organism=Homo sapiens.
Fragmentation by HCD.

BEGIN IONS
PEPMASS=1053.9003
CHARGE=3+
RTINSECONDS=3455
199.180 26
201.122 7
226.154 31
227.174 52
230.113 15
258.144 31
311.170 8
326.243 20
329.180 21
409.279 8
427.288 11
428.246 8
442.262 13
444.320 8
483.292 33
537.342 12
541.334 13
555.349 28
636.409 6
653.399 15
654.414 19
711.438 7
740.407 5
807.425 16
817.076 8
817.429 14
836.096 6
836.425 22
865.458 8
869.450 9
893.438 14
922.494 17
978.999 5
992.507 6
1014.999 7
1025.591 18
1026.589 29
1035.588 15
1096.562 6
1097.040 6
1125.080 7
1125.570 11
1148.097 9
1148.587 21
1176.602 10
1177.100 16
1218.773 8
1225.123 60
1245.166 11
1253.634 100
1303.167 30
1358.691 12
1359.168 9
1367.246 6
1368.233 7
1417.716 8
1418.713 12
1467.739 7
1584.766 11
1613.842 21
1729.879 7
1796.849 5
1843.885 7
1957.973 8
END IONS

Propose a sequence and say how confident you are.
IIVTQVGPGPQILDDPC(cam)AHLLGPDGLPKPAA (prob. 0.99)

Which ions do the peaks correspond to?
199.18 is a2 | 201.12 is VT internal | 226.15 is PK internal | 227.17 is b2 | 230.11 is TQ internal | 258.14 is y3 | 311.17 is VGPG internal | 326.24 is b3 | 329.18 is VTQ internal | 409.28 is b4-H2O | 427.29 is b4 | 428.25 is VTQV internal | 442.26 is IVTQ internal | 483.29 is y5 | 537.34 is b5-H2O | 555.35 is b5 | 636.41 is b6-H2O | 653.40 is y7 | 654.41 is b6 | 711.44 is b7 | 807.43 is y16++ | 922.49 is y10 | 979.00 is y19++ | 1035.59 is y11 | 1148.10 is b22++ | 1176.60 is y23++ | 1177.10 is y23++ M+1 | 1225.12 is y24++ | 1253.63 is y25++ | 1303.17 is y26++ | 1358.69 is y27-NH3++ | 1417.72 is y28++ | 1613.84 is y16 | 1843.89 is y18

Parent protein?
Diphosphomevalonate decarboxylase (MVD, P53602), residues 370 to 400.

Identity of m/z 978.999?
The ion observed at m/z 978.999 is y19++. It represents the last 19 residues (LDDPCAHLLGPDGLPKPAA), charge 2+.

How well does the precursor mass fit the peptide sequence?
Computed m/z 1053.9005, giving -0.2 ppm error.